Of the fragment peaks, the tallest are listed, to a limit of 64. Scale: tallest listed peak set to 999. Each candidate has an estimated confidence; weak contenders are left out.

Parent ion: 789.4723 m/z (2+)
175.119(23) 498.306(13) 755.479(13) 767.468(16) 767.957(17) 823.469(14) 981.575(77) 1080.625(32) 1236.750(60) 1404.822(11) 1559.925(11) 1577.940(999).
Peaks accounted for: 175.119: y1, 498.306: b4, 755.479: y7, 823.469: b7, 981.575: y9, 1236.750: y11, 1577.940: p
Potential peptides:
- LLDRVPEGVTPILR, 90%
Modifications: none
Calculated monoisotopic mass: 1576.9301 Da
Error: -0.0 ppm
Explained intensity: 93%
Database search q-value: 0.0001

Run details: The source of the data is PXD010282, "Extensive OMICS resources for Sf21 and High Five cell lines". Organisms in this study: Spodoptera frugiperda and Trichoplusia ni. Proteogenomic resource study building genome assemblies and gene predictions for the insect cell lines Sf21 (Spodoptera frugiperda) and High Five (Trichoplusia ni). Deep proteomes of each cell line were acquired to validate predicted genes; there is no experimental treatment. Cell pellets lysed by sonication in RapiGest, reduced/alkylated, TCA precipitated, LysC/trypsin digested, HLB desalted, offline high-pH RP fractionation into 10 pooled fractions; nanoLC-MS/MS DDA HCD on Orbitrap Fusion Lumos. The digestion used trypsin. Fragment m/z values are singly charged equivalents where a charge could be assigned, and as recorded otherwise.